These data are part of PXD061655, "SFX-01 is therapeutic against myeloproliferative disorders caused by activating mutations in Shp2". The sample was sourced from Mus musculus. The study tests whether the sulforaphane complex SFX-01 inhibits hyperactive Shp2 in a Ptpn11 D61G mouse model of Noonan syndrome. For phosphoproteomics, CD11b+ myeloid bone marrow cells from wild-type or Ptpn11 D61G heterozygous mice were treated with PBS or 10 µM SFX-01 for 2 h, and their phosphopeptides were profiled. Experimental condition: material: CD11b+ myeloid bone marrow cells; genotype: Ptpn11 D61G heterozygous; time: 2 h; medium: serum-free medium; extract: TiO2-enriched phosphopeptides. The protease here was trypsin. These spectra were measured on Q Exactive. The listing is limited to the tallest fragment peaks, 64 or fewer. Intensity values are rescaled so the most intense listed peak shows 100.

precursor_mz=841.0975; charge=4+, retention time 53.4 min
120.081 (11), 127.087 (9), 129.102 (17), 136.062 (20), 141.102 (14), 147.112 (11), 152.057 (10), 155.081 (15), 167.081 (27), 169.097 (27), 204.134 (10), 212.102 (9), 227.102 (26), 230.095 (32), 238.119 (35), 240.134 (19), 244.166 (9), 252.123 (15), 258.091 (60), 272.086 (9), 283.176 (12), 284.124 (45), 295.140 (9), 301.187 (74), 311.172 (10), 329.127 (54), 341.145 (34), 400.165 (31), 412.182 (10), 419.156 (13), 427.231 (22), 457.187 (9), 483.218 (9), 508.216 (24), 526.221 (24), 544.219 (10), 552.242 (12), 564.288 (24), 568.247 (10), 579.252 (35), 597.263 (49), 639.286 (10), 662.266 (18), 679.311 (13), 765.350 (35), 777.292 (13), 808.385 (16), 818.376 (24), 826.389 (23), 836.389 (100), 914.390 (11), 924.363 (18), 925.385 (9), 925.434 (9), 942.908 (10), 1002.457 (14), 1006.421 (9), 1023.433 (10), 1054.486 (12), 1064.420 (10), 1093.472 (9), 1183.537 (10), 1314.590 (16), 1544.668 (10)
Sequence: GGPEGGAAPAAPC(cam)AAGSGPADTEMEEVFDHGS(ph)PGK
Confidence: 99%
Alternatives: none found
Mods: carbamidomethylation on C13 and phosphorylation on S32
Precursor mass error: -2.7 ppm
From protein: SWI/SNF-related matrix-associated actin-dependent regulator of chromatin subfamily A member 5 (Smarca5, Q91ZW3)
Organism: Mus musculus
Matched peaks: {"147.11": "y1", "204.13": "y2", "301.19": "y3", "662.27": "y6", "777.29": "y7", "924.36": "y8", "1023.43": "y9", "212.10": "b3", "341.15": "b4", "526.22": "b7", "597.26": "b8", "765.35": "b10", "836.39": "b11", "1093.47": "b13", "129.10": "y1-18", "283.18": "y3-18", "427.23": "y5-98", "564.29": "y6-98", "679.31": "y7-98", "826.39": "y8-98", "1054.49": "y10-98", "1183.54": "y11-98", "1544.67": "y14-98", "914.39": "y17-98^2", "942.91": "y18-98^2", "508.22": "b7-18", "579.25": "b8-18", "818.38": "b11-18", "127.09": "internal GP-28", "141.10": "internal AP-28", "155.08": "internal GP", "169.10": "internal AP", "227.10": "internal PE", "230.10": "internal PC(cam)-28", "240.13": "internal AAP", "258.09": "internal PC(cam)", "284.12": "internal GPE", "311.17": "internal AAPA", "329.13": "internal APC(cam)", "400.17": "internal AAPC(cam)", "412.18": "internal PEGGA", "457.19": "internal PC(cam)AAG", "483.22": "internal PEGGAA", "544.22": "internal PC(cam)AAGS", "120.08": "Imm-F"}